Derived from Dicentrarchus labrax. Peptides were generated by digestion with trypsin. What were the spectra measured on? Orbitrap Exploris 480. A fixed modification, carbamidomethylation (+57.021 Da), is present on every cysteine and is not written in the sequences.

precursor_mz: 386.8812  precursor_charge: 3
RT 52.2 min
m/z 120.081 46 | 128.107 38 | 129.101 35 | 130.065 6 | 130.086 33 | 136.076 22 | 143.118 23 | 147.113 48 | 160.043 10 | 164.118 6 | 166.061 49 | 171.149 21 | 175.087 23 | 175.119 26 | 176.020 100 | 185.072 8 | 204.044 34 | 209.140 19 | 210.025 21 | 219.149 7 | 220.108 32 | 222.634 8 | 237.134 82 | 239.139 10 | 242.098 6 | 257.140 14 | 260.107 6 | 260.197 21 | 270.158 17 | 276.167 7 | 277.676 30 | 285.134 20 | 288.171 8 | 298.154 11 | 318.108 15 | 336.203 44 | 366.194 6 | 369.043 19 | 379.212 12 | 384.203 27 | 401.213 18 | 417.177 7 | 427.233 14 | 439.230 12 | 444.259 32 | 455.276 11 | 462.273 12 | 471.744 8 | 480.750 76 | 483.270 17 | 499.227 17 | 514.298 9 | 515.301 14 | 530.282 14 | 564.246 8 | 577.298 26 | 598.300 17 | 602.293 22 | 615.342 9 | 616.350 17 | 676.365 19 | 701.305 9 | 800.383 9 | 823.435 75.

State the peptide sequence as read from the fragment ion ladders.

The precursor ion at m/z 386.8812 carries charge 3+, so its neutral mass is 1157.622 Da.

y ladder, read from the C-terminal end, beginning with water plus a proton (19.018):
y1 147.113: +128.095 = K
y2 260.197: +113.084 = L/I
y 462.273: +202.076 = a mass that would fit A + M, or D + S, or T + T
y 577.298: +115.025 = D
y 676.365: +99.067 = V
y 823.435: +147.070 = F
What remains between the final y ion and the whole peptide (MH+)? 335.19 = an unread stretch

Starting from a proton (1.007), the b series reads from the N-terminus:
b 336.203: +335.196 = an unread stretch
b 483.270: +147.067 = F

The steps fix <335.196>FVD<202.076>LK, where a mass stands for residues that they leave open. Read L as L or I.

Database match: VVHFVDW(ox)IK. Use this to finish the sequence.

335.196 Da is VVH, whose residues add up to 335.196.
202.076 Da is W(ox), whose residues add up to 202.074.
Calculated mass 1157.623 Da; observed 1157.622 Da.

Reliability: 90%
What each peak is: 120.081 is imm F, 129.101 is y1-H2O, 130.086 is y1-NH3, 147.113 is y1, 171.149 is a2, 260.197 is y2, 336.203 is b3, 384.203 is int(VHF), 417.177 is int(VDW(ox)), 444.259 is y3-H2O, 455.276 is a4, 462.273 is y3, 471.744 is y7-H2O++, 480.750 is y7++, 483.270 is b4, 499.227 is int(HFVD), 530.282 is y8++, 564.246 is int(FVDW(ox)), 577.298 is y4, 676.365 is y5, 823.435 is y6